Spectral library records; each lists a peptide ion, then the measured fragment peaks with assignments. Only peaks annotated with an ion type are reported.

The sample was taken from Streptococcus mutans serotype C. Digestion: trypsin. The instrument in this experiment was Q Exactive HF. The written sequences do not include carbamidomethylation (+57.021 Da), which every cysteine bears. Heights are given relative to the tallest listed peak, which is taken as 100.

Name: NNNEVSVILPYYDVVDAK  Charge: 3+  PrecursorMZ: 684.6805
#1 (1069.517 100.0) <y9>
#2 (809.402 46.3) <y7>
#3 (539.212 43.7) <PYYD internal>
#4 (640.267 29.9) <b6-H2O>
#5 (972.467 28.4) <y8>
#6 (218.149 28.0) <y2>
#7 (638.280 27.0) <PYYDV internal>
#8 (472.175 25.0) <b4>
#9 (646.339 21.3) <y6>
#10 (535.264 21.0) <y9++>
#11 (315.166 18.7) <y3-H2O>
#12 (739.328 18.2) <b7-H2O>
#13 (333.176 17.1) <y3>
#14 (531.310 17.1) <y5>
#15 (432.244 16.1) <y4>
#16 (757.349 14.9) <b7>
#17 (147.112 13.3) <y1>
#18 (229.093 13.1) <b2>
#19 (455.150 11.3) <b4-NH3>
#20 (424.186 10.7) <PYY internal>
#21 (378.165 10.2) <YDV internal>
#22 (571.243 9.7) <b5>
#23 (212.066 8.8) <b2-NH3>
#24 (870.424 8.3) <b8>
#25 (1182.585 8.2) <y10>
#26 (554.222 7.1) <b5-NH3>
#27 (201.124 6.8) <y2-NH3>
#28 (658.276 6.8) <b6>
#29 (442.160 6.6) <YYD internal>
#30 (314.170 6.4) <DVV internal>
#31 (457.204 3.9) <NNEV internal>
Confidence: secure, 99%

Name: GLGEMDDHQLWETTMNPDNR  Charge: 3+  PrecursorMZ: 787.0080
#1 (289.161 100.0) <y2>
#2 (948.416 74.1) <y8>
#3 (501.241 70.7) <y4>
#4 (615.284 65.8) <y5>
#5 (746.326 58.3) <y6>
#6 (847.370 50.1) <y7>
#7 (1077.463 48.8) <y9>
#8 (1096.469 42.3) <b10>
#9 (175.120 25.5) <y1>
#10 (171.113 24.1) <b2>
#11 (983.387 23.0) <b9>
#12 (1282.538 14.5) <b11>
#13 (228.134 14.1) <b3>
#14 (484.213 13.7) <y4-NH3>
#15 (1059.456 13.1) <y9-H2O>
#16 (1376.604 13.0) <y11>
#17 (1411.587 12.6) <b12>
#18 (598.255 11.9) <y5-NH3>
#19 (1094.941 11.5) <y18++>
#20 (272.134 11.0) <y2-NH3>
#21 (404.189 5.4) <y3>
#22 (965.373 5.1) <b9-H2O>
#23 (706.296 4.9) <b12++>
Confidence: secure, 99%

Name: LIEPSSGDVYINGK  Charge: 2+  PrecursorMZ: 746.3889
#1 (199.180 100.0) <a2>
#2 (227.175 47.1) <b2>
#3 (1136.550 41.9) <y11>
#4 (594.320 34.5) <y5>
#5 (318.180 31.1) <y3>
#6 (1039.497 19.8) <y10>
#7 (952.463 9.8) <y9>
#8 (693.393 8.6) <y6>
#9 (865.431 7.8) <y8>
#10 (431.262 7.7) <y4>
#11 (444.172 7.2) <PSSGD internal>
#12 (204.135 6.2) <y2>
#13 (1119.529 5.6) <y11-NH3>
#14 (129.102 4.6) <y1-H2O>
Confidence: secure, 99%

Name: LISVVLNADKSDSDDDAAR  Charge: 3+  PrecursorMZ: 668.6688
#1 (199.180 100.0) <a2>
#2 (951.362 57.3) <y9>
#3 (187.108 40.1) <SV internal>
#4 (286.175 37.8) <SVV internal>
#5 (227.175 33.8) <b2>
#6 (889.420 33.5) <y17++>
#7 (749.308 30.5) <y7>
#8 (1194.480 29.4) <y11>
#9 (1379.572 29.1) <y13>
#10 (1079.462 25.2) <y10>
#11 (159.112 24.3) <SV-CO internal>
#12 (317.193 23.8) <y3>
#13 (746.826 23.0) <y14++>
#14 (864.327 22.9) <y8>
#15 (432.220 20.8) <y4>
#16 (1265.510 17.1) <y12>
#17 (796.362 16.1) <y15++>
#18 (547.250 16.1) <y5>
#19 (175.119 15.8) <y1>
#20 (296.196 15.7) <b3-H2O>
#21 (1492.635 13.6) <y14>
#22 (690.283 7.7) <y13++>
#23 (1362.519 7.6) <y13-NH3>
#24 (395.263 7.3) <b4-H2O>
#25 (662.270 7.3) <y6>
#26 (845.896 6.1) <y16++>
#27 (314.209 6.1) <b3>
#28 (228.134 5.9) <LN internal>
#29 (213.159 5.4) <VL internal>
#30 (301.115 5.0) <NAD internal>
#31 (186.088 5.0) <NA internal>
#32 (185.165 4.8) <VL-CO internal>
#33 (201.124 4.6) <IS internal>
Confidence: secure, 99%

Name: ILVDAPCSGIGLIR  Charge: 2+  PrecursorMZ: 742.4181
#1 (972.527 100.0) <y9>
#2 (1158.589 42.5) <y11>
#3 (199.180 41.7) <a2>
#4 (227.175 40.4) <b2>
#5 (1043.566 34.2) <y10>
#6 (1257.655 28.2) <y12>
#7 (486.768 17.9) <y9++>
#8 (875.472 10.7) <y8>
#9 (328.186 10.3) <LVD internal>
#10 (215.102 8.8) <VD internal>
#11 (175.119 8.4) <y1>
#12 (715.440 8.0) <y7>
#13 (213.159 6.9) <LV internal>
#14 (185.165 6.8) <LV-CO internal>
#15 (399.223 6.8) <LVDA internal>
#16 (441.272 6.7) <b4>
#17 (286.140 6.7) <VDA internal>
#18 (628.409 3.8) <y6>
#19 (458.308 3.1) <y4>
#20 (187.071 2.2) <DA internal>
#21 (522.285 2.2) <y10++>
#22 (288.202 2.0) <y2>
Confidence: secure, 99%